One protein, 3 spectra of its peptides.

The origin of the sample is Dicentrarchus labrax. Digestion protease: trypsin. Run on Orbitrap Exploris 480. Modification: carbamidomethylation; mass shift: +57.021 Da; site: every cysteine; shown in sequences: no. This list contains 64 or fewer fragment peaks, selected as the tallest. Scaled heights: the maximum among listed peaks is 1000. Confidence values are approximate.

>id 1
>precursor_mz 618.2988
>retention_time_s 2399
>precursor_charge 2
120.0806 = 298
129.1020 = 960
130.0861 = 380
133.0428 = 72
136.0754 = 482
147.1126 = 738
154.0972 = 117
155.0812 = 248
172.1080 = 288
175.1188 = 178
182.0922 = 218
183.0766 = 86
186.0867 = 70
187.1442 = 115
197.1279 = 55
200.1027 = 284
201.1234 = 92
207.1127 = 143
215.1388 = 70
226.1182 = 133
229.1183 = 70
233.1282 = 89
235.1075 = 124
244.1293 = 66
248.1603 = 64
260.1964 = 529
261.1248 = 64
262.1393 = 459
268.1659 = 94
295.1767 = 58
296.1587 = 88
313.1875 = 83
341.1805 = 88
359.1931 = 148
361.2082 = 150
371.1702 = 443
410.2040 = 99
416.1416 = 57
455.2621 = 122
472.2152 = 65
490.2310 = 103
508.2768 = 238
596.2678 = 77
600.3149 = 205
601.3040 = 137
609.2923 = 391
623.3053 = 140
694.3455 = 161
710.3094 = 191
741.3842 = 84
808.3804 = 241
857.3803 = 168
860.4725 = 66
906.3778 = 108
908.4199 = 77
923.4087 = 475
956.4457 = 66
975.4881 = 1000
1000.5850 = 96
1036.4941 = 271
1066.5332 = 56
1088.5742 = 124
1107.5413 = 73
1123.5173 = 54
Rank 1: QAIDNADFVDK
ID confidence: 0.99
Peaks accounted for:
120.0806: imm(F)
129.1020: y1-H2O
130.0861: y1-NH3
147.1126: y1
172.1080: a2
182.0922: b2-H2O
183.0766: b2-NH3
186.0867: internal NA
200.1027: b2
201.1234: internal ID-CO
229.1183: internal ID
244.1293: y2-H2O
262.1393: y2
295.1767: b3-H2O
296.1587: b3-NH3
313.1875: b3
361.2082: y3
410.2040: b4-H2O
416.1416: internal DNAD
508.2768: y4
596.2678: b6-NH3
609.2923: p-H2O++
623.3053: y5
694.3455: y6
710.3094: b7-H2O
808.3804: y7
857.3803: b8-H2O
906.3778: y8-NH3
923.4087: y8
956.4457: b9-H2O
1036.4941: y9
1107.5413: y10

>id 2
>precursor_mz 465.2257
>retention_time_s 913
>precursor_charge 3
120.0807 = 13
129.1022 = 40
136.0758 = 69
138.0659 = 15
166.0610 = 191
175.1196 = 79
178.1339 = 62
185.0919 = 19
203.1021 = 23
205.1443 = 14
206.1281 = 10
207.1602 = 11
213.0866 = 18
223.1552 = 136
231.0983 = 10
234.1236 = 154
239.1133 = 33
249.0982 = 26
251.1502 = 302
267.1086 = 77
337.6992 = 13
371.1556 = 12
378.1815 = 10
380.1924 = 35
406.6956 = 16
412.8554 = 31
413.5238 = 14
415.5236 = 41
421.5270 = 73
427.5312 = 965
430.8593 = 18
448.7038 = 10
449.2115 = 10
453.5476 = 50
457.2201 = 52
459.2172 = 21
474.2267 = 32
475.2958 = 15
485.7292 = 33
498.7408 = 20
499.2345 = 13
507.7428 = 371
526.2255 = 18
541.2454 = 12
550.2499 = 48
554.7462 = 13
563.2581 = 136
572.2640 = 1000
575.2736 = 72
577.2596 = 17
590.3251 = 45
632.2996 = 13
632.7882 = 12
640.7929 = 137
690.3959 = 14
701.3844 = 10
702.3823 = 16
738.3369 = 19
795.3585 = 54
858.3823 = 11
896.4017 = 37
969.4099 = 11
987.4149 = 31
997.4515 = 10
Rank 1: LHETTGYTCRR
ID confidence: 0.99
Peaks accounted for:
136.0758: imm(Y)
175.1196: y1
185.0919: internal TT-H2O
203.1021: internal TT
213.0866: internal ET-H2O
223.1552: a2
231.0983: internal ET
239.1133: internal HE-CO
249.0982: internal HE-H2O
251.1502: b2
267.1086: internal HE
378.1815: y5++
380.1924: b3
406.6956: y6++
427.5312: y10+++
448.7038: y7-NH3++
457.2201: y7++
474.2267: y3-NH3
498.7408: y8-H2O++
499.2345: y8-NH3++
507.7428: y8++
563.2581: y9-H2O++
572.2640: y9++
575.2736: y4-NH3
640.7929: y10++
738.3369: y5-NH3
795.3585: y6-NH3
896.4017: y7-NH3
997.4515: y8-NH3

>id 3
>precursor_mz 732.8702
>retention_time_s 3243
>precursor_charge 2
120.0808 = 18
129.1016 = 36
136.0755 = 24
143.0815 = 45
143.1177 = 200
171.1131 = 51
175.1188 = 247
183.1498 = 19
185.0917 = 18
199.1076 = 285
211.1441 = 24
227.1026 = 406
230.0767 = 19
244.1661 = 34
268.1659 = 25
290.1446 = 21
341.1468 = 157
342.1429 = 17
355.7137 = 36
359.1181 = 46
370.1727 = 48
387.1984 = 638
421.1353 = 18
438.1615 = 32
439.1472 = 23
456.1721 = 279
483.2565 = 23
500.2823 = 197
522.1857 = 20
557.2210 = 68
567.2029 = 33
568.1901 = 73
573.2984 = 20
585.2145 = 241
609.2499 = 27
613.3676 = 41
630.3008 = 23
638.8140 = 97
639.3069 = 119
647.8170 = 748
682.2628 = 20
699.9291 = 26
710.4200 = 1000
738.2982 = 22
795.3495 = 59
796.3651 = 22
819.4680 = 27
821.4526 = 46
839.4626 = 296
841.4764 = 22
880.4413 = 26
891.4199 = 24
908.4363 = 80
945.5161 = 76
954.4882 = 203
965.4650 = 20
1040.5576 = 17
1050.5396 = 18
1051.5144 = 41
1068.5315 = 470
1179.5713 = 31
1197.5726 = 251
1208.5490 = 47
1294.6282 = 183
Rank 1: GLPENDEPILPDR
ID confidence: 0.99
Peaks accounted for:
143.1177: a2
171.1131: b2
175.1188: y1
183.1498: internal LP-CO
199.1076: internal PE-CO
211.1441: internal LP
227.1026: internal PE
230.0767: internal ND
268.1659: b3
290.1446: y2
341.1468: internal PEN
355.7137: y6++
359.1181: internal END
370.1727: y3-NH3
387.1984: y3
456.1721: internal PEND
483.2565: y4-NH3
500.2823: y4
585.2145: internal PENDE
609.2499: b6-NH3
613.3676: y5
638.8140: y11-H2O++
639.3069: y11-NH3++
647.8170: y11++
710.4200: y6
738.2982: b7-NH3
821.4526: y7-H2O
839.4626: y7
954.4882: y8
965.4650: b9
1051.5144: y9-NH3
1068.5315: y9
1179.5713: y10-H2O
1197.5726: y10
1294.6282: y11

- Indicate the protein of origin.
  Sushi domain-containing protein (A0A8C4NNZ1).

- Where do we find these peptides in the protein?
  LHETTGYTCRR (355-365), QAIDNADFVDK (397-407), GLPENDEPILPDR (890-902).

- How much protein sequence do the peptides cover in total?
  They cover 3% of the protein, 35 of its 1129 residues.